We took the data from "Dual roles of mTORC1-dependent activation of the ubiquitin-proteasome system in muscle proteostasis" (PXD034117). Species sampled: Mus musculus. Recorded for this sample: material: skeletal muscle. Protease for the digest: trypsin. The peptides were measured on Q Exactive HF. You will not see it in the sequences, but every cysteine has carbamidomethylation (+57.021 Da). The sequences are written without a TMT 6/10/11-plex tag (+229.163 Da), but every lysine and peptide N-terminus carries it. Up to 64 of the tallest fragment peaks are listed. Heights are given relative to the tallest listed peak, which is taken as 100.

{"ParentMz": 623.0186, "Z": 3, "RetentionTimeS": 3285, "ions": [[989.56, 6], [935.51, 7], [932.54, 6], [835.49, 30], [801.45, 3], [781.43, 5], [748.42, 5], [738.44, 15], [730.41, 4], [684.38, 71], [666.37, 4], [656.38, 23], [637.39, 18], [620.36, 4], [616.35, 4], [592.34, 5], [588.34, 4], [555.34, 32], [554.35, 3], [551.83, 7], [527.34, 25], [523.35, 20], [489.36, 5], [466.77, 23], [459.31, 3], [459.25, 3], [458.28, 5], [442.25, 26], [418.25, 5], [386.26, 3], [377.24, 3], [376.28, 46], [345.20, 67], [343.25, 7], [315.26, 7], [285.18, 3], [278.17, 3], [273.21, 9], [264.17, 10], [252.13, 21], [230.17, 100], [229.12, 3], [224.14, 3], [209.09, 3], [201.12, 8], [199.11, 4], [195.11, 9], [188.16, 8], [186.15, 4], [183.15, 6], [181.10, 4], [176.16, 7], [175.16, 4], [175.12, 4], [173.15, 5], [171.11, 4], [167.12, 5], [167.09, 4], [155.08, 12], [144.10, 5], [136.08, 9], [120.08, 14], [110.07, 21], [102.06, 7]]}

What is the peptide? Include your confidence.
DPIEPPGPPTNFK [near certain, 99%]

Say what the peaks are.
ion	m/z
y1	376.28
y2	523.35
y3	637.39
y4	738.44
y5	835.49
y5²⁺	418.25
y6	932.54
y6²⁺	466.77
y7	989.56
y9²⁺	592.34
b1	345.20
b2	442.25
b3	555.34
b4	684.38
b5	781.43
b7	935.51
y3-NH3	620.36
b4-H2O	666.37
a3	527.34
a4	656.38
internal-PG	155.08
internal-PP-CO	167.12
internal-PT-CO	171.11
internal-PT-H2O	181.10
internal-PP	195.11
internal-PT	199.11
internal-PPG	252.13
imm(E)	102.06
imm(F)	120.08
whole tag	230.17

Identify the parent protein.
Titin (Ttn, A2ASS6), residues 20281 to 20293.

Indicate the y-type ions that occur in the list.
y1, y2, y3, y4, y5, y6, y7 and y9.

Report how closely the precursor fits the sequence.
Expected m/z 623.0170; deviation +2.5 ppm.

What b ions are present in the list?
b1, b2, b3, b4, b5 and b7.